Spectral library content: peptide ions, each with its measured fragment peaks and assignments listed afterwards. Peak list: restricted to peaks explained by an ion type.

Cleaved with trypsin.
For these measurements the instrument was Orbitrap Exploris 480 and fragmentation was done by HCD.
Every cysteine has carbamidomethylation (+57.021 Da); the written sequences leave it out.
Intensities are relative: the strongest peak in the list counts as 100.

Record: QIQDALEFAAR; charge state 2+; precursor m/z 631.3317
120.080	72	imm(F)
158.091	10	y1-NH3+
175.118	45	y1+
214.153	71	a2+
224.138	24	b2-H2O+
225.121	18	b2-NH3+
242.148	23	b2+
317.189	13	y3+
352.199	9	b3-H2O+
353.178	19	b3-NH3+
464.260	33	y4+
468.204	30	b4-NH3+
539.242	11	b5-NH3+
593.300	42	y5+
622.321	38	precursor-H2O++
706.387	46	y6+
777.420	52	y7+
892.446	68	y8+
1002.496	12	y9-H2O+
1003.482	25	y9-NH3+
1020.503	100	y9+
Probability: 0.99

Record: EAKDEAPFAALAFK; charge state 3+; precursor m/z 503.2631
120.080	100	imm(F)
129.101	82	y1-H2O+
130.085	22	y1-NH3+
147.111	49	y1+
173.091	8	a2+
201.085	7	b2+
256.164	31	AAL internal
276.167	6	y2-H2O+
290.147	10	FAA internal
294.179	44	y2+
316.110	6	DEA internal
316.162	11	APF internal
327.200	17	AALA internal
362.169	7	b7-H2O++
365.215	33	y3+
371.171	7	b7++
387.200	12	APFA internal
403.231	8	FAAL internal
426.194	27	b4-H2O+
432.749	18	y8++
444.204	19	b4+
478.297	23	y4+
500.281	5	PFAAL internal
549.336	28	y5+
555.232	15	b5-H2O+
571.317	6	PFAALA internal
573.244	10	b5+
620.371	58	y6+
626.272	32	b6-H2O+
644.282	45	b6+
767.435	35	y7+
864.486	12	y8+
Probability: 0.99

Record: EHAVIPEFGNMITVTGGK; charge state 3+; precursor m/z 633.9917
110.071	19	imm(H)
120.080	100	imm(F)
129.101	27	y1-H2O+
130.086	6	y1-NH3+
131.081	4	y3++
143.117	6	AV-CO internal
147.112	13	y1+
159.075	4	TG internal
171.112	5	AV internal
172.071	4	GN internal
173.091	3	y4-NH3++
173.127	12	TV-CO internal
183.148	3	IP-CO internal
185.163	12	VI-CO internal
186.123	4	y2-H2O+
187.107	4	y2-NH3+
187.143	4	IT-CO internal
197.127	4	IT-H2O internal
199.106	7	PE-CO internal
201.121	9	TV internal
204.134	5	y2+
205.096	3	FG internal
209.104	3	HA internal
211.143	3	IP internal
213.159	5	VI internal
215.138	5	IT internal
227.101	12	PE internal
249.096	3	b2-H2O+
258.144	3	VTG internal
261.155	12	y3+
267.107	9	b2+
319.138	4	FGN internal
320.133	5	b3-H2O+
338.143	14	b3+
362.202	20	y4+
409.215	3	a4+
419.199	8	b4-H2O+
437.211	21	b4+
461.271	7	y5+
532.284	3	b5-H2O+
550.294	31	b5+
562.316	30	y6+
675.401	18	y7+
776.389	11	b7+
806.434	6	y8+
920.478	5	y9+
960.474	4	y10-NH3+
977.500	5	y10+
980.476	3	b9+
1094.515	2	b10+
1124.566	2	y11+
Probability: 0.99

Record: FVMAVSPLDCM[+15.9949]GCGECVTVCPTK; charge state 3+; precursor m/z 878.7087
120.080	100	imm(F)
129.101	71	y1-H2O+
130.085	16	y1-NH3+
133.042	41	imm(C(cam))
147.112	48	y1+
219.147	77	a2+
240.133	23	AVS-H2O internal
247.142	73	b2+
248.156	13	y2+
258.142	30	AVS internal
280.163	12	SPL-H2O internal
298.175	30	SPL internal
302.151	25	VMA internal
326.168	20	PLD internal
345.211	90	y3+
359.136	11	CPT internal
378.186	39	b3+
413.201	12	SPLD internal
421.224	15	a4+
449.220	52	b4+
487.224	14	y4-H2O+
505.239	85	y4+
548.287	13	b5+
604.303	16	y5+
705.354	53	y6+
804.423	19	y7+
964.451	31	y8+
1150.507	34	y10+
1367.565	23	y12+
1368.564	27	y12+ M+1
Probability: 0.99

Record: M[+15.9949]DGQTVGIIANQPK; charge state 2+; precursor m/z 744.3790
129.102	52	y1-H2O+
130.086	10	y1-NH3+
143.118	7	GI-CO internal
147.113	26	y1+
171.113	6	GI internal
185.129	5	IA internal
186.088	13	GQ internal
199.071	13	b2-CH4SO+
201.124	9	TV internal
226.156	9	y2-H2O+
230.111	6	QT internal
243.110	8	NQ internal
244.165	45	y2+
256.094	7	b3-CH4SO+
258.146	6	TVG internal
263.069	50	b2+
284.197	7	GII internal
311.173	6	QTV-H2O internal
314.143	6	ANQ internal
320.088	21	b3+
329.184	6	QTV internal
354.214	11	y3-H2O+
355.196	13	y3-NH3+
372.225	7	y3+
384.152	9	b4-CH4SO+
386.202	8	GQTV internal
448.148	20	b4+
486.262	18	y4+
531.184	17	b5-H2O+
540.278	8	y5-NH3+
549.203	10	b5+
557.302	37	y5+
630.254	6	b6-H2O+
670.387	39	y6+
735.364	7	precursor-H2O++
783.477	9	y7+
823.471	7	y8-NH3+
840.492	100	y8+
939.558	34	y9+
1040.606	34	y10+
1225.697	7	y12+
Probability: 0.99